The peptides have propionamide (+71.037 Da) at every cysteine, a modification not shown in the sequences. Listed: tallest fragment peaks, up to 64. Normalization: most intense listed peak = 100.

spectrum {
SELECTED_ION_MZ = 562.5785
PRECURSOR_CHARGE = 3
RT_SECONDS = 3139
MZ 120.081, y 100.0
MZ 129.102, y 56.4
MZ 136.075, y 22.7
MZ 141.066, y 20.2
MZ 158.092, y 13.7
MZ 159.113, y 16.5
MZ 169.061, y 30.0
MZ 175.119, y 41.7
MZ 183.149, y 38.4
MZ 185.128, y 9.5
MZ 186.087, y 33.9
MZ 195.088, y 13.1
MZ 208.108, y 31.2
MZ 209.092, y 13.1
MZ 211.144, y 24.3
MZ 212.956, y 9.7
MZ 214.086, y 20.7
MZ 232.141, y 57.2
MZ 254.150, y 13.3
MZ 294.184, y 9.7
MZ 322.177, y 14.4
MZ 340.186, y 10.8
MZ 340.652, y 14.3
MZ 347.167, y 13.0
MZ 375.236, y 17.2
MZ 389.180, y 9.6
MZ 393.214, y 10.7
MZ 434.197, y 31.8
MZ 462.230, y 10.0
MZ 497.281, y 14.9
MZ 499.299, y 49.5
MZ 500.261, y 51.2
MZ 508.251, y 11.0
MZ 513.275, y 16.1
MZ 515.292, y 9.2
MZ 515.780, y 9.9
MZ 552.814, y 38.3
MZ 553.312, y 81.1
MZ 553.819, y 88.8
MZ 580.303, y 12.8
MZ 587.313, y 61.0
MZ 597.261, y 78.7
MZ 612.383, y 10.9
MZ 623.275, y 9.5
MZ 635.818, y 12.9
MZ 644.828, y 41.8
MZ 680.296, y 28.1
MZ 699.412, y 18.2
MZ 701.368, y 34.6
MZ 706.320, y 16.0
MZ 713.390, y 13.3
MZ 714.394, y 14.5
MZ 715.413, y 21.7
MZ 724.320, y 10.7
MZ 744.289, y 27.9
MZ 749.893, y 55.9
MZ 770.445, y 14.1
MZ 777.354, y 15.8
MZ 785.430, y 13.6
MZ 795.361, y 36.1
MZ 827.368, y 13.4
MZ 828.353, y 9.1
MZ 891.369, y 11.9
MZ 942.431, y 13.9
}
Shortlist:
1. GHAELDTAFM[+15.9949]YSDGR (prob. 0.99)
Modifications: oxidation on M10
Mass error: -0.9 ppm
Bonds covered: 11 of 14
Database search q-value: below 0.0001
Source protein: Aldo-keto reductase family 7 member A2 (AKR7A2, A0AAA9S338)
Protein positions: 186-200
Organism: Bos taurus
Residues whose order the peaks leave open: G1-H2, A3-L5
Fragment ions: 120.081 is immonium F; 597.261 is y5; 232.141 is y2; 175.119 is y1; 795.361 is b8; 434.197 is y4; 680.296 is y6-64; 136.075 is immonium Y; 706.320 is b7-18; 777.354 is b8-18; 942.431 is b9; 158.092 is y1-17; 827.368 is y7-64; 209.092 is y4-17^2; 195.088 is b2; 347.167 is y3; 891.369 is y7; 508.251 is b5; 724.320 is b7; 389.180 is b8-18^2; 623.275 is b6

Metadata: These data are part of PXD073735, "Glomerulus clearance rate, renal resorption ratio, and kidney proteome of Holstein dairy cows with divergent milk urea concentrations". The specimen is from Bos taurus. Sample conditions: strain: German Holstein; material: kidney cortex and medulla; medium: total mixed ration, 15% crude protein. The digest was prepared with trypsin. Data were collected on Q Exactive HF.